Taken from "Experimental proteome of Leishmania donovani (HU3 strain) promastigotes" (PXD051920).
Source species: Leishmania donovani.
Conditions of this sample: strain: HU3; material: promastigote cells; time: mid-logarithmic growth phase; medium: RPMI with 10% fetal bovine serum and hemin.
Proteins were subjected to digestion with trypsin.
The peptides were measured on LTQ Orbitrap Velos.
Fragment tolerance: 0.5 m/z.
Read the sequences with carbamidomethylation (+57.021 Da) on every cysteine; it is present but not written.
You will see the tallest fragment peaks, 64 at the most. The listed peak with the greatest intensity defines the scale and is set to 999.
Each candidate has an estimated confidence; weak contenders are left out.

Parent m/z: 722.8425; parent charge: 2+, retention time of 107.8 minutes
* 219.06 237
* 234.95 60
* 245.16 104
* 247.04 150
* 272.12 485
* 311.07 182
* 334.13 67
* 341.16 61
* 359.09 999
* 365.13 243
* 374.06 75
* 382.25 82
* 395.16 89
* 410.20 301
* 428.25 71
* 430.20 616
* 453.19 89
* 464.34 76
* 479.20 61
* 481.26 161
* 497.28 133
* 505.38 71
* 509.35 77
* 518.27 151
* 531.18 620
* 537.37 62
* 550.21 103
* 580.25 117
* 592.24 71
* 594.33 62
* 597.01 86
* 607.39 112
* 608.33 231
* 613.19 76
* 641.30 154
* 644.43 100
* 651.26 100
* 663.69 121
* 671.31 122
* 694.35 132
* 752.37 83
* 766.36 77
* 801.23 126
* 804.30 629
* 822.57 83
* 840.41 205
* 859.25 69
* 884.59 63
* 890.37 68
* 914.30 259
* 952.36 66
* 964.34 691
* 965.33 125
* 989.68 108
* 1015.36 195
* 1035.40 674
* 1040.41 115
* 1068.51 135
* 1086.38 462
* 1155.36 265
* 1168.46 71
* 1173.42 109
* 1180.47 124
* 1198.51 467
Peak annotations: y3 359.09; y8 964.34; y9 1035.40; y7 804.30; y5 531.18; y4 430.20; y2 272.12; y10 1198.51; b9 1086.38; b3 410.20; b10-18 1155.36; b7 914.30; a2 219.06; b8 1015.36; b4 481.26; b5 641.30; y9(2+) 518.27; b2 247.04; b6 801.23; y8 iso1 965.33; y10-18 1180.47; b10 1173.42; y6 644.43; a4 453.19; a3 382.25; y9-18(2+) 509.35; a5 613.19; y3-18 341.16
Best hit: VFYACCLTASPR
Estimated probability: 99%
Runners-up: none
Precursor error: +4.5 ppm; Matched intensity: 70%; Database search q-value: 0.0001; Neutral mass: 1443.670 Da; Residues the ladder does not order: V1-F2, P11-R12